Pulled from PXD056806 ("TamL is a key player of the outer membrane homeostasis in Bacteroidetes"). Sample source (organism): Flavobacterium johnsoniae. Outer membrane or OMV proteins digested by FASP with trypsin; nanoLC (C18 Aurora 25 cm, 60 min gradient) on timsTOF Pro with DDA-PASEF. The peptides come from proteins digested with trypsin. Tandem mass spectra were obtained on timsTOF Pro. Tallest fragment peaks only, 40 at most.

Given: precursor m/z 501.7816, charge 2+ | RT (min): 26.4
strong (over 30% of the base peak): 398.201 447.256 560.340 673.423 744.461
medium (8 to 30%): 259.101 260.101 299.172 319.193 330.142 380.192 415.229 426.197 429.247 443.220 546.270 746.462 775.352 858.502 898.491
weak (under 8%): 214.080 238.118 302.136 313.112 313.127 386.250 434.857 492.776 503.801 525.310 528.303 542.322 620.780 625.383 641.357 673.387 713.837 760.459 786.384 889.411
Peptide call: SGNALLGATAK (very high)
Modified residues: none
Molecular formula: C42H75N13O15
Calculated mass: 1001.5506 Da
Mass error: -1.9 ppm
Share of listed intensity explained: 69%
Backbone bonds with an ion: 6 of 10
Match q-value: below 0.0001
Source protein: Protein involved in gliding motility RemB (SAMN05444388_101257, A0A1M5G520)
Protein's organism: Flavobacterium johnsoniae
Peaks accounted for:
  259.101 b3
  299.172 int(NAL)
  313.112 b4-NH3
  319.193 y3
  330.142 b4
  415.229 a5
  426.197 b5-NH3
  429.247 y5-H2O
  443.220 b5
  447.256 y5
  492.776 precursor-H2O^2
  560.340 y6
  673.423 y7
  744.461 y8
  858.502 y9
  898.491 y10-NH3